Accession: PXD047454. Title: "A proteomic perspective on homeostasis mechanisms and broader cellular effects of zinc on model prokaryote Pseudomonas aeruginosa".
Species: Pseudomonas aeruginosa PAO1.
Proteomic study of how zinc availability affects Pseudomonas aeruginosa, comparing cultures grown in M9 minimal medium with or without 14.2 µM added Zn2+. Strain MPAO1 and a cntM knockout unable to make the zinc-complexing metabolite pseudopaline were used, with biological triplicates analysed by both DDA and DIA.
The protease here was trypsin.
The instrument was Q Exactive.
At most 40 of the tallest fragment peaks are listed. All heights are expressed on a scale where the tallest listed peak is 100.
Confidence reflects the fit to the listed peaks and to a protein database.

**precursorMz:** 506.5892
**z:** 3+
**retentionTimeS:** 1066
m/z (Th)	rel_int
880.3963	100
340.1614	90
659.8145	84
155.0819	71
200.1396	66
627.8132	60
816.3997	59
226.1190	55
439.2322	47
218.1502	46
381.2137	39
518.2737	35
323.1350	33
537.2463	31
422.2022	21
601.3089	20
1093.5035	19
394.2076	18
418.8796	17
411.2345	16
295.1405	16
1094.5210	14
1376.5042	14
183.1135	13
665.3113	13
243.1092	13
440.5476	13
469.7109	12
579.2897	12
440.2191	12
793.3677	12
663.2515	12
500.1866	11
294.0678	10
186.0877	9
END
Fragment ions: 218.1502 = y2; 381.2137 = y3; 518.2737 = y4; 665.3113 = y5; 793.3677 = y6; 880.3963 = y7; 1093.5035 = y9; 659.8145 = y12++; 200.1396 = b2; 601.3089 = y5-CH4SO; 816.3997 = y7-CH4SO; 627.8132 = y12-CH4SO++; 183.1135 = b2-NH3; 226.1190 = internal-PGA; 243.1092 = internal-GAN; 340.1614 = internal-PGAN; 439.2322 = internal-PGANV
Potential peptides:
  AKPGANVSQM[+15.9949]HYAK (confident)
Mass error: +0.1 ppm | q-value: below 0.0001 | Protein: Phosphomethylpyrimidine synthase (thiC, Q9HUJ2) | Taxon: Pseudomonas aeruginosa | Precursor neutral mass: 1516.746 Da